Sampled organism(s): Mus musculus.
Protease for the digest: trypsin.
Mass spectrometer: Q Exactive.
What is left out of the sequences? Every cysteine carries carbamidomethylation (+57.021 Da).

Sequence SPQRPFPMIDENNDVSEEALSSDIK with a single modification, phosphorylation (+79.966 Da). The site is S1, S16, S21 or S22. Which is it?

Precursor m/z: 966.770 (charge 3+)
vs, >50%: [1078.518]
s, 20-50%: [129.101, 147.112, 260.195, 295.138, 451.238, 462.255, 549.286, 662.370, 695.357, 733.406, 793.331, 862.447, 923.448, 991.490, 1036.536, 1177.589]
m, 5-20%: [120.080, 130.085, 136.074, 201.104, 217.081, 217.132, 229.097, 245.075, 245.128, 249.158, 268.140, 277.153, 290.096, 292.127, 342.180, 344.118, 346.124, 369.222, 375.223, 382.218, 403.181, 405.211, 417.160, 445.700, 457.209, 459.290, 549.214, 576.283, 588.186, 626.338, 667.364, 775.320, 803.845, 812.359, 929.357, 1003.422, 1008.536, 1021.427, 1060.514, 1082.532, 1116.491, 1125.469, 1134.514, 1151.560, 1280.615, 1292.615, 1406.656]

Supporting ion data: b6 at 793.331, y10 at 1078.518 and y11 at 1177.589. Fit: S1, not S16. The site that agrees with y6 at 662.370, y7 at 733.406 and y10 at 1078.518 is S1 and not S21. Looking at y6 at 662.370, y7 at 733.406 and y10 at 1078.518, the match is with S1, not with S22. The modified site is S1, giving S(ph)PQRPFPMIDENNDVSEEALSSDIK.

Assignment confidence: 0.99
Fragment matches:
120.080	imm. F
129.101	y1-18
130.085	y1-17
147.112	y1
217.081	SE internal
217.132	PF-28 internal
245.075	DE internal
245.128	PF internal
260.195	y2
290.096	SSD internal
295.138	b3-98
342.180	PFP internal
344.118	NND internal
346.124	SEE internal
375.223	y3
382.218	PQR internal
403.181	LSSD internal
417.160	SEEA internal
445.700	b7^2
451.238	b4-98
457.209	PMID internal
462.255	y4
549.214	b4
549.286	y5
576.283	b10-98^2
626.338	PQRPF internal
662.370	y6
695.357	b6-98
733.406	y7
775.320	b6-18
793.331	b6
803.845	b13^2
812.359	b14-98^2
862.447	y8
923.448	b8-98
991.490	y9
1003.422	b8-18
1021.427	b8
1036.536	b9-98
1060.514	y10-18
1078.518	y10
1116.491	b9-18
1134.514	b9
1151.560	b10-98
1177.589	y11
1280.615	b11-98
1292.615	y12
1406.656	y13